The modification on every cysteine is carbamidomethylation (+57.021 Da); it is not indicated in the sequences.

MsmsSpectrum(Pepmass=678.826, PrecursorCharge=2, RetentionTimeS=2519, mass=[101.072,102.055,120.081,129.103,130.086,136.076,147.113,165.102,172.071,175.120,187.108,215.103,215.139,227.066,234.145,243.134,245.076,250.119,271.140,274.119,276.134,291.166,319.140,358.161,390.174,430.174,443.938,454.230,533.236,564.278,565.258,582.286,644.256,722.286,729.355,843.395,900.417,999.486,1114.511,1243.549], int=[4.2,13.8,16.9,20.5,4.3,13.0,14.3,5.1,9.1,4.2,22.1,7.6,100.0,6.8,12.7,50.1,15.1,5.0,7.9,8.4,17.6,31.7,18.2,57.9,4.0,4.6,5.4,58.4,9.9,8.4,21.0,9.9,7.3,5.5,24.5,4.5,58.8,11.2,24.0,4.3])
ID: IEDVGNFQYGSK
Estimated confidence: 99%
Runners-up: none in contention
PTMs: none | Calculated mass: 1355.6357 Da | Bond coverage: 11 of 11 | Protein match: TldD/PmbA family protein (FUT82_12645, A0A0B7GX77) | Location: 277-288 | Measured neutral mass: 1355.637 Da
Interpreted peaks:
- a2, 215.139
- y8, 900.417
- y4, 454.230
- b3, 358.161
- b2, 243.134
- y3, 291.166
- y6, 729.355
- y10, 1114.511
- DV-CO internal, 187.108
- y5-NH3, 565.258
- y1-H2O, 129.103
- GNF internal, 319.140
- FQ internal, 276.134
- immonium F, 120.081
- ED internal, 245.076
- y1, 147.113
- immonium E, 102.055
- immonium Y, 136.076
- y2, 234.145
- y9, 999.486
- y5, 582.286
- GN internal, 172.071
- y5-H2O, 564.278
- VGN internal, 271.140
- DV internal, 215.103
- ED-H2O internal, 227.066
- y7, 843.395
- y1-NH3, 130.086
- y11, 1243.549
- immonium Q, 101.072
- NFQ internal, 390.174

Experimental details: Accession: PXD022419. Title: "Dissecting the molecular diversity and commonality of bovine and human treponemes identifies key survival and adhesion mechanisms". Sample details: material: cell pellet. The peptides result from digestion with trypsin. The data come from Q Exactive.